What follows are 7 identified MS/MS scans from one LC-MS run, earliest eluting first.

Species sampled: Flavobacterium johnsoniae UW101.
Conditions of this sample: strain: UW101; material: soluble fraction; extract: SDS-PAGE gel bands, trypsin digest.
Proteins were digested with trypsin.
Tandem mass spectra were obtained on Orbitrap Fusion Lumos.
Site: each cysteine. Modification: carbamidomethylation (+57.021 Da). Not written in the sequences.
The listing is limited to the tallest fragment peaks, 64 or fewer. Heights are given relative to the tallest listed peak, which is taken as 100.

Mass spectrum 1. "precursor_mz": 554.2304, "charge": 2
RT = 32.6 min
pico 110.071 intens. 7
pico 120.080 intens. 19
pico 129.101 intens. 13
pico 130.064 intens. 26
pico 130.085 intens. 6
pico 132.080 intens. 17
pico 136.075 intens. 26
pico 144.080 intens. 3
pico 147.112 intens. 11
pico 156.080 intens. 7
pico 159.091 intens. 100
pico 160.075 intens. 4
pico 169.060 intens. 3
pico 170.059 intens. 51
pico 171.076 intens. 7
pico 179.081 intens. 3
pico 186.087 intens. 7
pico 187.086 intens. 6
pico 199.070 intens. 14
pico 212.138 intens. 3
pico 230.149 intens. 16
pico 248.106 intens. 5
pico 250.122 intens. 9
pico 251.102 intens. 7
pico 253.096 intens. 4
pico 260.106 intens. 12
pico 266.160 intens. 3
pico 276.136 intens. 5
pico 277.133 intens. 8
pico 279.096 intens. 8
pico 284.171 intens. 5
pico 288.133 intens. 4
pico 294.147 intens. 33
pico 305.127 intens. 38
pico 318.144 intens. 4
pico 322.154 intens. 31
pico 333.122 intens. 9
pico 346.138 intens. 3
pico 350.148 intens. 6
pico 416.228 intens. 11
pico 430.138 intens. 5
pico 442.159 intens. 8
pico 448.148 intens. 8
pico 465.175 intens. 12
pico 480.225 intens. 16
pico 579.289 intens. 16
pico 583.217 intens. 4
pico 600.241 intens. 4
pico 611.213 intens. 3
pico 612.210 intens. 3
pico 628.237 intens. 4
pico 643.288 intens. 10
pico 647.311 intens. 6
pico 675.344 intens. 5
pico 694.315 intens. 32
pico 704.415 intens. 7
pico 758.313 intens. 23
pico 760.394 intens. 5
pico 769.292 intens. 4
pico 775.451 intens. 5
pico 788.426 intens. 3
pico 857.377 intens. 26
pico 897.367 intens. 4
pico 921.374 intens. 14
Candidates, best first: {"WYDYWM(+15.99)K": 0.99}
Order taken from the database: none
Ions assigned: 129.101 = y1-H2O+ | 130.085 = y1-NH3+ | 136.075 = Y immonium | 147.112 = y1+ | 159.091 = W immonium | 230.149 = y2-CH4SO+ | 276.136 = y2-H2O+ | 294.147 = y2+ | 350.148 = b2+ | 416.228 = y3-CH4SO+ | 442.159 = YDY internal | 465.175 = b3+ | 480.225 = y3+ | 579.289 = y4-CH4SO+ | 600.241 = a4+ | 612.210 = DYWM(+15.99) internal | 628.237 = b4+ | 643.288 = y4+ | 694.315 = y5-CH4SO+ | 758.313 = y5+ | 857.377 = y6-CH4SO+ | 921.374 = y6+

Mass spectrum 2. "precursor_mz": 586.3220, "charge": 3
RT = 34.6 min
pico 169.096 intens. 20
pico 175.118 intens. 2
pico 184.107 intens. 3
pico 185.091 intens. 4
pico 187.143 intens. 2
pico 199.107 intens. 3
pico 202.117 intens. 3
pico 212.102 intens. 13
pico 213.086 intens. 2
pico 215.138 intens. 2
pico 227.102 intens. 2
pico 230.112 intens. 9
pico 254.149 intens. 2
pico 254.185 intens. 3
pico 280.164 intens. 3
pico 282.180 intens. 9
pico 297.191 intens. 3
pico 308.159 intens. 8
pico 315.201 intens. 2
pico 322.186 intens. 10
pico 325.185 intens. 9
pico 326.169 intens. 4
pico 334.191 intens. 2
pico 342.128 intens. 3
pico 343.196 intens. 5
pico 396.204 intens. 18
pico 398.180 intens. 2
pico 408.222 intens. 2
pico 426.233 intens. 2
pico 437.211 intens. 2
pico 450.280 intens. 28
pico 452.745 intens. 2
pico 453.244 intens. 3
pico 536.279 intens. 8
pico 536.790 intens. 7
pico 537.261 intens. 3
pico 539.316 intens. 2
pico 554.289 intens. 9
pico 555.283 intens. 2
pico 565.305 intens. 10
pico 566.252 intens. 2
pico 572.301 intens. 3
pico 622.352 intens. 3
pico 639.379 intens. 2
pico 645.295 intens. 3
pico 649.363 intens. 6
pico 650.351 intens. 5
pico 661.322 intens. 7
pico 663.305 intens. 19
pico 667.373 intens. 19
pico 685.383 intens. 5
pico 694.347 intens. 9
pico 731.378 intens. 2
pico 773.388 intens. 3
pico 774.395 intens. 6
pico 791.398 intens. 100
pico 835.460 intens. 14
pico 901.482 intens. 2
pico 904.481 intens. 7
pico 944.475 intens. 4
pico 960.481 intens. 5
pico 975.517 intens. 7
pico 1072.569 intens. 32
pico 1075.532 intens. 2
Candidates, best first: {"QTLAGTLPAIPEDFRK": 0.99}
Order taken from the database: Q1-T2, A4-T6, F14-K16
Ions assigned: 169.096 = PA internal | 187.143 = TL-CO internal | 199.107 = PE-CO internal | 202.117 = a2+ | 212.102 = b2-H2O+ | 213.086 = b2-NH3+ | 215.138 = TL internal | 227.102 = PE internal | 230.112 = b2+ | 282.180 = LPA internal | 315.201 = a3+ | 325.185 = b3-H2O+ | 326.169 = b3-NH3+ | 342.128 = PED internal | 343.196 = b3+ | 396.204 = y6++ | 450.280 = y3+ | 452.745 = y7++ | 453.244 = b5-H2O+ | 536.790 = y9++ | 554.289 = b6-H2O+ | 565.305 = y4+ | 572.301 = b6+ | 645.295 = PEDFR internal | 667.373 = b7-H2O+ | 685.383 = b7+ | 694.347 = y5+ | 773.388 = y6-H2O+ | 791.398 = y6+ | 835.460 = b9-H2O+ | 904.481 = y7+ | 975.517 = y8+ | 1072.569 = y9+

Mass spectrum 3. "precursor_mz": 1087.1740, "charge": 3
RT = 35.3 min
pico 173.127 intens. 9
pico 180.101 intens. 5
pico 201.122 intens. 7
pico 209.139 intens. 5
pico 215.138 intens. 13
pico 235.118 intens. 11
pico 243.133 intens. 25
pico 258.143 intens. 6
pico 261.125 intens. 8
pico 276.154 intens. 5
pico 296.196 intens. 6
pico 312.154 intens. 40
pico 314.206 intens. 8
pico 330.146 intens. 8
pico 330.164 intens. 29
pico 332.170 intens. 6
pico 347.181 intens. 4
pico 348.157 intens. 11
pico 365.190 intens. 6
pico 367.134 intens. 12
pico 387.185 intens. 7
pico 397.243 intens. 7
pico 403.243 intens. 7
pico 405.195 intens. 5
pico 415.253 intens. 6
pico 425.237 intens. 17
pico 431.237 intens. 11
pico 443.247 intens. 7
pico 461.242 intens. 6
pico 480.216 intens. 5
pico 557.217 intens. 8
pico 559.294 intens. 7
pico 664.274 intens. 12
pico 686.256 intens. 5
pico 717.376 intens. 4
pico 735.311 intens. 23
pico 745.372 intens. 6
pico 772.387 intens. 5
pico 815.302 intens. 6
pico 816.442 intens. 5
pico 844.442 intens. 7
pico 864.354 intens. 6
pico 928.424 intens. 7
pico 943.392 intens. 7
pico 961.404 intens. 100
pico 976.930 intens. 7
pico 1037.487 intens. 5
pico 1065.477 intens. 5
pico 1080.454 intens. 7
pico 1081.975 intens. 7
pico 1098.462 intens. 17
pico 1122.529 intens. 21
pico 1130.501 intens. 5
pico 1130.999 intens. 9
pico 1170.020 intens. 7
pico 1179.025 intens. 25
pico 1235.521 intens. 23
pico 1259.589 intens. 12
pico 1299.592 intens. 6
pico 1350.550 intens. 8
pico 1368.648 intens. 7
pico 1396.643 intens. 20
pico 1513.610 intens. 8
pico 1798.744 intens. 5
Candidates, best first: {"IESILM(+15.99)SLPPHVQWVYDHHPEAGSDEEK": 0.99}
Order taken from the database: I1-E2, L5-L8, H11-Q13, W14-V15, G23-D25, E27-K28
Ions assigned: 173.127 = SI-CO internal | 201.122 = SI internal | 215.138 = a2+ | 235.118 = PH internal | 243.133 = b2+ | 258.143 = y2-H2O+ | 261.125 = LM(+15.99) internal | 276.154 = y2+ | 296.196 = SIL-H2O internal | 312.154 = b3-H2O+ | 314.206 = SIL internal | 330.146 = LM(+15.99)S-H2O internal | 330.164 = b3+ | 332.170 = PPH internal | 348.157 = LM(+15.99)S internal | 365.190 = HVQ internal | 387.185 = y3-H2O+ | 405.195 = y3+ | 415.253 = a4+ | 425.237 = b4-H2O+ | 431.237 = PPHV internal | 443.247 = b4+ | 461.242 = SILM(+15.99) internal | 557.217 = PEAGSD internal | 559.294 = PPHVQ internal | 664.274 = y6+ | 735.311 = y7+ | 745.372 = PPHVQW internal | 772.387 = b7-H2O+ | 864.354 = y8+ | 943.392 = y9-H2O+ | 961.404 = y9+ | 1080.454 = y10-H2O+ | 1081.975 = y18++ | 1098.462 = y10+ | 1130.501 = y19++ | 1130.999 = y19++ isotope | 1170.020 = y20-H2O++ | 1179.025 = y20++ | 1235.521 = y11+ | 1350.550 = y12+ | 1513.610 = y13+ | 1798.744 = y15+

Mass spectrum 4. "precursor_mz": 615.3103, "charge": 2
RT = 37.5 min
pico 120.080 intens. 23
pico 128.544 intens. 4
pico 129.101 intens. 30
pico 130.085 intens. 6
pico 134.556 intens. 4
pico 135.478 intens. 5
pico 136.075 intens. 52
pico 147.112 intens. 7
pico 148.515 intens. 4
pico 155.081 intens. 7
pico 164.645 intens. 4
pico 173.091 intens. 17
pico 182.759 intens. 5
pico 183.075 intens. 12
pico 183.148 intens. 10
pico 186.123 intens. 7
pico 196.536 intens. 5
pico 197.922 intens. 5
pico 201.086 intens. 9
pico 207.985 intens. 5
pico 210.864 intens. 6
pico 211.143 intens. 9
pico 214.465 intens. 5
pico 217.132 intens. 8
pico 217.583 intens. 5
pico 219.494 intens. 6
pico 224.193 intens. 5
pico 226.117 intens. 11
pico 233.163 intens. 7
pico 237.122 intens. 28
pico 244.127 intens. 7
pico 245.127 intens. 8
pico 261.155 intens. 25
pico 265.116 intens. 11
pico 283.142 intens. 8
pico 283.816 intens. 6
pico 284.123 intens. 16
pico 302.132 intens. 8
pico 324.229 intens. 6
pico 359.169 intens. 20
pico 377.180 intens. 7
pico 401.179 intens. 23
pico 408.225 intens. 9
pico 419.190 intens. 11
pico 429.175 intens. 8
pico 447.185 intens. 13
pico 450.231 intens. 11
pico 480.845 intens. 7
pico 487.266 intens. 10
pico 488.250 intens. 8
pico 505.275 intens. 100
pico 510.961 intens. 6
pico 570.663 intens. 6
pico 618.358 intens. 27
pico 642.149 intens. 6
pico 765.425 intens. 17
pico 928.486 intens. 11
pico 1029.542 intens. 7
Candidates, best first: {"EATYFLPFNK": 0.99}
Order taken from the database: E1-A2
Ions assigned: 120.080 = F immonium | 129.101 = y1-H2O+ | 130.085 = y1-NH3+ | 136.075 = Y immonium | 147.112 = y1+ | 173.091 = a2+ | 183.075 = b2-H2O+ | 183.148 = LP-CO internal | 201.086 = b2+ | 211.143 = LP internal | 217.132 = PF-CO internal | 237.122 = TY-CO internal | 244.127 = y2-NH3+ | 245.127 = PF internal | 261.155 = y2+ | 265.116 = TY internal | 284.123 = b3-H2O+ | 302.132 = b3+ | 359.169 = PFN internal | 408.225 = y3+ | 447.185 = b4-H2O+ | 487.266 = y4-H2O+ | 488.250 = y4-NH3+ | 505.275 = y4+ | 618.358 = y5+ | 765.425 = y6+ | 928.486 = y7+ | 1029.542 = y8+

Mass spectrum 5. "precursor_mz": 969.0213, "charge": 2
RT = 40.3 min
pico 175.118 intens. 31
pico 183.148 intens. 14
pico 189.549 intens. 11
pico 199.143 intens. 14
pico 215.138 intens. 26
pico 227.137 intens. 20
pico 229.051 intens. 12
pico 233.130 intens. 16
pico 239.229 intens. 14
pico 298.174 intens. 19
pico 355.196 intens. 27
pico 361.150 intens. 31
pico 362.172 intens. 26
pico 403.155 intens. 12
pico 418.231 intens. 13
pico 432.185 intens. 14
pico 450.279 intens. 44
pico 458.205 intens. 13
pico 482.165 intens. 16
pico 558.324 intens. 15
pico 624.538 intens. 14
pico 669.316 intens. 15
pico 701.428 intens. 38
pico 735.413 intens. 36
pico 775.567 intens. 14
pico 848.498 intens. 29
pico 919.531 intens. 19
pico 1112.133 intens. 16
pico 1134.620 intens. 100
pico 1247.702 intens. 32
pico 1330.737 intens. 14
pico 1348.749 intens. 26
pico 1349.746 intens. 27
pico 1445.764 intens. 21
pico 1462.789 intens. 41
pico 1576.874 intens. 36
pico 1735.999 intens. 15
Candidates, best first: {"TLM(+15.99)INTLSQALGLDFKR": 0.99}
Order taken from the database: T1-L2, S8-Q9, G12-D14, F15-K16
Ions assigned: 175.118 = y1+ | 215.138 = b2+ | 298.174 = b3-CH4SO+ | 362.172 = b3+ | 450.279 = y3+ | 735.413 = y6+ | 848.498 = y7+ | 919.531 = y8+ | 1134.620 = y10+ | 1247.702 = y11+ | 1330.737 = y12-H2O+ | 1348.749 = y12+ | 1349.746 = y12+ isotope | 1445.764 = y13-NH3+ | 1462.789 = y13+

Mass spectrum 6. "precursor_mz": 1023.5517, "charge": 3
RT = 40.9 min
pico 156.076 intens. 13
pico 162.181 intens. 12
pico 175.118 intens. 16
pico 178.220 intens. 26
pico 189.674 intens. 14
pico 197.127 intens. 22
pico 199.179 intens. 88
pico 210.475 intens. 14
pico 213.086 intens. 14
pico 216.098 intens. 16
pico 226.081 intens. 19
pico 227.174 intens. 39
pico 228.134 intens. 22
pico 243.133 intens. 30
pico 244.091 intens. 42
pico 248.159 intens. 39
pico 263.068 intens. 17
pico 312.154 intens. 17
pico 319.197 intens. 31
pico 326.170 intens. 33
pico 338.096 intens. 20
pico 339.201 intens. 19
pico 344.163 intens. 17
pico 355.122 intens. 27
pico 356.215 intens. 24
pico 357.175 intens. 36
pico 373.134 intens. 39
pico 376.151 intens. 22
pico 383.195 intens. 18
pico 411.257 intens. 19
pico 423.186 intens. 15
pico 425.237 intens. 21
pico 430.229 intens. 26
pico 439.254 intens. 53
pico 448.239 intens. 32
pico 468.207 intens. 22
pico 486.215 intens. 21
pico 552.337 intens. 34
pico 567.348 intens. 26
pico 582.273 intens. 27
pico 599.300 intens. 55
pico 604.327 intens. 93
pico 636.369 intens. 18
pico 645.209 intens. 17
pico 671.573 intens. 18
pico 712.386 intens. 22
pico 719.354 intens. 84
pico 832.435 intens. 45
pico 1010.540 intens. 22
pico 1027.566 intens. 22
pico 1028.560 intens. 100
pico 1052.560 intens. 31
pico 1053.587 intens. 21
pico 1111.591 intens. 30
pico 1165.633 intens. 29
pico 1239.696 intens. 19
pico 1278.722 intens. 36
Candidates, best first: {"LLENEIKPDIIIM(+15.99)DLKM(+15.99)PVLNGVEATK": 0.90}
Order taken from the database: N4-E5, K7-D9, I12-M17, P18-N21, G22-V23, T26-K27
Ions assigned: 199.179 = a2+ | 227.174 = b2+ | 248.159 = y2+ | 319.197 = y3+ | 326.170 = PDI internal | 344.163 = M(+15.99)PV internal | 355.122 = ENE-H2O internal | 356.215 = b3+ | 357.175 = LEN internal | 373.134 = ENE internal | 376.151 = IM(+15.99)D internal | 430.229 = y4-H2O+ | 439.254 = PDII internal | 448.239 = y4+ | 486.215 = LENE internal | 552.337 = PDIII internal | 582.273 = b5-NH3+ | 599.300 = b5+ | 604.327 = y6+ | 712.386 = b6+ | 1010.540 = y10-NH3+ | 1027.566 = y10+ | 1052.560 = b9+ | 1165.633 = b10+ | 1278.722 = b11+

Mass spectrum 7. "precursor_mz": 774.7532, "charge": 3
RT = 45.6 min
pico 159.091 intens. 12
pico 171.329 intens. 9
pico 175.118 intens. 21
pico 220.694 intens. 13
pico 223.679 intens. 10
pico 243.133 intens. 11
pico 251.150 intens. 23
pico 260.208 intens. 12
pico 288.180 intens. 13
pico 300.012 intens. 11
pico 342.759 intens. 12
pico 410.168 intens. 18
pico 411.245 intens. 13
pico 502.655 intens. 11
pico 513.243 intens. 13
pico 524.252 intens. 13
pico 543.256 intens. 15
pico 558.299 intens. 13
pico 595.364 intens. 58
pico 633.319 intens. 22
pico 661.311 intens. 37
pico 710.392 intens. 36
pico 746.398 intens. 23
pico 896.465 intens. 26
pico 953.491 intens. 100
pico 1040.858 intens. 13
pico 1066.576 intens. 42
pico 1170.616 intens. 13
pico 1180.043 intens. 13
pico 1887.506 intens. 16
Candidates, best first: {"KDWKELLETIIGWDAIVHR": 0.90}
Order taken from the database: K1-K4, E5-I10, A15-I16, V17-H18
Ions assigned: 159.091 = W immonium | 175.118 = y1+ | 243.133 = EL internal | 411.245 = y3+ | 558.299 = b4+ | 595.364 = y5+ | 710.392 = y6+ | 896.465 = y7+ | 953.491 = y8+ | 1066.576 = y9+